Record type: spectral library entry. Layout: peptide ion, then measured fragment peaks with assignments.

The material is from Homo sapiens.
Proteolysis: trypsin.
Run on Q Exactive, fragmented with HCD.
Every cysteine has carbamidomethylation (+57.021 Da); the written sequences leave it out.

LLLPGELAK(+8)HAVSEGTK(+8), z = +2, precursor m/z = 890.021
103.150 40
110.072 46 immonium H
136.076 53
137.103 37
137.116 73 y(1)-H2O
155.082 38 int. PG
155.127 117 y(1)
175.119 36
199.180 568 a(2)
227.175 830 b(2)
284.124 159 int. PGE
313.195 178 y(3)
397.207 108 int. LPGE
468.245 62 int. PGELA
529.270 121 y(5)
604.354 55 int. PGELAK(+8)
628.329 75 y(6)
699.374 128 y(7)
711.885 47 y(14)-NH3^2
719.237 54
719.887 52
720.394 999 y(14)^2
723.398 63
776.939 253 y(15)^2
836.437 281 y(8)
912.515 47
972.534 74 y(9)
1127.596 48
1439.780 439 y(14)
1441.772 64
Est. probability: 99%